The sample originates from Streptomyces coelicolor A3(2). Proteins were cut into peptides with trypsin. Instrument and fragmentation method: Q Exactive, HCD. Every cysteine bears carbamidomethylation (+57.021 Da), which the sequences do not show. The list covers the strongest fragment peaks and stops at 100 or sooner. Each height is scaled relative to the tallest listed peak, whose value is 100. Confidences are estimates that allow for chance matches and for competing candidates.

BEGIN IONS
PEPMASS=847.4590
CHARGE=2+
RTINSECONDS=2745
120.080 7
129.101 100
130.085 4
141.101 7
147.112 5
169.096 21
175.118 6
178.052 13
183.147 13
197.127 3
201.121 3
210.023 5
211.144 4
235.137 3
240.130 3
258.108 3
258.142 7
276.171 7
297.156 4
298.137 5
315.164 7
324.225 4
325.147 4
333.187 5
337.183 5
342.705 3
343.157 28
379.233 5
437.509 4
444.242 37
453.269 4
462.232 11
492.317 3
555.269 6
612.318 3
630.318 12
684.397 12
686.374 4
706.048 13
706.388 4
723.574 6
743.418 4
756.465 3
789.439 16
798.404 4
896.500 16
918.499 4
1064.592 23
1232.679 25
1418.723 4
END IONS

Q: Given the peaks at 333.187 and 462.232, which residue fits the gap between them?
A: The residue matching the gap of 129.045 is glutamate (E), residue mass 129.043.

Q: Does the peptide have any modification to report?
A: Yes, it has deamidation on Q12.

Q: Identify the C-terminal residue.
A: Lysine, written K.

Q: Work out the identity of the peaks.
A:
mz,ion
147.112,y1 +K
444.242,y4 +PAE
686.374,y6 +LQ(deam)
896.500,y8 +PL
1064.592,y10 +PA
1232.679,y12 +PA
1418.723,y14 +GE
276.171,b2 +FK
333.187,b3 +G
462.232,b4 +E
630.318,b6 +PA
798.404,b8 +PA
129.101,y1-H2O
130.085,y1-NH3
258.142,y2-H2O
555.269,y5-H2O
612.318,b6-H2O
240.130,int. APA
298.137,int. EPA
315.164,int. KGE
324.225,int. PLL
337.183,int. PAPA
379.233,int. PAPL
453.269,int. PLLQ(deam)
492.317,int. PAPLL
120.080,immonium F

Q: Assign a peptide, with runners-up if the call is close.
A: {"FKGEPAPAPLLQ(deam)PAEK": "95%"}

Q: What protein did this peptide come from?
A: Small ribosomal subunit protein bS16 (rpsP, O69879), residues 83 to 98.

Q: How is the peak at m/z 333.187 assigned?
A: m/z 333.187 = b3; the first 3 residues (FKG), charge 1+.

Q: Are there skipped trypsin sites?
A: Cleavage was missed after K2, for a total of 1.

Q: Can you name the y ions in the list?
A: y1, y4, y6, y8, y10, y12 and y14.